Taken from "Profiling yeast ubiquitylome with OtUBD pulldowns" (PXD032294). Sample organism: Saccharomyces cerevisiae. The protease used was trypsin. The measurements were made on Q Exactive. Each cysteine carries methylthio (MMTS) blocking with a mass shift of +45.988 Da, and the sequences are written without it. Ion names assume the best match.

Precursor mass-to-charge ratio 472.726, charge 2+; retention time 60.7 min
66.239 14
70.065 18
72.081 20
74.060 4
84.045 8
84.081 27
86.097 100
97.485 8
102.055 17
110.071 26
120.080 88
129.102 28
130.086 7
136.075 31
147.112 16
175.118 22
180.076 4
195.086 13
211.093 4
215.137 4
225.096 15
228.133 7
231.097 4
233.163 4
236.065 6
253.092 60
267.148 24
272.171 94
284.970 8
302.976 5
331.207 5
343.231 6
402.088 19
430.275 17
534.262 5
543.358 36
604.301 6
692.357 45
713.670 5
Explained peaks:
* 72.08 = imm. V
* 86.10 = imm. L/I
* 110.07 = imm. H
* 175.12 = y1
* 225.10 = a2
* 253.09 = b2
* 331.21 = y3
* 402.09 = b3
* 430.28 = y4
* 543.36 = y5
* 692.36 = y6
Proposed peptide: DHCIVVGR
Probability correct: 99%
Monoisotopic mass: 943.4368 Da; Bond coverage: 5 of 7; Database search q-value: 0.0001; Protein: rRNA 2'-O-methyltransferase fibrillarin (NOP1, P15646); Location: 312-319; Species: Saccharomyces cerevisiae; Order not shown by the fragments: D1-H2, V6-G7